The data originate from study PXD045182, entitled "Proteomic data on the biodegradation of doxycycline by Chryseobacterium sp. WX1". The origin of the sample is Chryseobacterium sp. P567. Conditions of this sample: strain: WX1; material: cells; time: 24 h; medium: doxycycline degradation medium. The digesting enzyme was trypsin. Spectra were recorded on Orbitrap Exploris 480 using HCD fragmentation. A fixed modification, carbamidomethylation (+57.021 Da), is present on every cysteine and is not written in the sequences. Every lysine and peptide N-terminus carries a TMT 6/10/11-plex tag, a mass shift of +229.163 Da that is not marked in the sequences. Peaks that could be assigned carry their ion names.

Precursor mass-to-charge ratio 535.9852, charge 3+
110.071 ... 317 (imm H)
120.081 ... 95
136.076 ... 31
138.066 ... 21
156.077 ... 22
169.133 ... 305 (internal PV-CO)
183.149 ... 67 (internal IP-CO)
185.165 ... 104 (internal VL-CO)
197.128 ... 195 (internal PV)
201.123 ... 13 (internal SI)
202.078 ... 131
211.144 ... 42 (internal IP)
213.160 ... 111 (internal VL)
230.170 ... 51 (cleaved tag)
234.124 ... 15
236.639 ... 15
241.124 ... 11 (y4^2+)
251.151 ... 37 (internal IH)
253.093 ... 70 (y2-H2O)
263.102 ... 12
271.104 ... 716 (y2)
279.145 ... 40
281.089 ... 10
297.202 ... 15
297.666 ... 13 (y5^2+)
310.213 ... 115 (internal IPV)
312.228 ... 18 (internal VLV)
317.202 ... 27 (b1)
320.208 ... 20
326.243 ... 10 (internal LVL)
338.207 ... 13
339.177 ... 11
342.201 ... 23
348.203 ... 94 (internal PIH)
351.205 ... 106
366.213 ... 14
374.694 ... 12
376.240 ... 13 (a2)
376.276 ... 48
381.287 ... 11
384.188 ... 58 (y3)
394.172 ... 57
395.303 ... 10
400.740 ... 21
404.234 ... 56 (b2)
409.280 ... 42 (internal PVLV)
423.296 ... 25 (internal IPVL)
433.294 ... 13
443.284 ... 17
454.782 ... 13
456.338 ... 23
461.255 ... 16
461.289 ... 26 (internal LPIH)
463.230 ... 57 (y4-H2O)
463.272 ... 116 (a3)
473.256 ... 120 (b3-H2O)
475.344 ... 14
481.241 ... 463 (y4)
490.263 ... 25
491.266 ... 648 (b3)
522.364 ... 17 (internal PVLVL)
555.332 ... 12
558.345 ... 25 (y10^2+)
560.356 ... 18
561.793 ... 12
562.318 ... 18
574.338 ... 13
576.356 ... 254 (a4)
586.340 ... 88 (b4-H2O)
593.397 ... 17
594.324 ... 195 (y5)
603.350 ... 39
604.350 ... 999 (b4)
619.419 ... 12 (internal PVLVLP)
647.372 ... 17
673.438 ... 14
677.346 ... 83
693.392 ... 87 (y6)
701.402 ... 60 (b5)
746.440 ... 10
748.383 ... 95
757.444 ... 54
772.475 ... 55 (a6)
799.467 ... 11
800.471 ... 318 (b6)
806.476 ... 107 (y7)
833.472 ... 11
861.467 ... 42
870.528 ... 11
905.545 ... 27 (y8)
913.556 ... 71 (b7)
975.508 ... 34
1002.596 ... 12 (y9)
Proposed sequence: SSSIPVLVLPIHD - confident
Modifications: only the fixed ones
Molecular formula: C71[13C]4H125N16[15N]O21
Calculated monoisotopic mass: 1604.9340 Da
Mass error: -0.2 ppm
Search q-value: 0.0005
From protein: Universal stress protein (EU348_05550, A0A411DJZ1)
Precursor neutral mass: 1604.934 Da
Order not shown by the fragments: H12-D13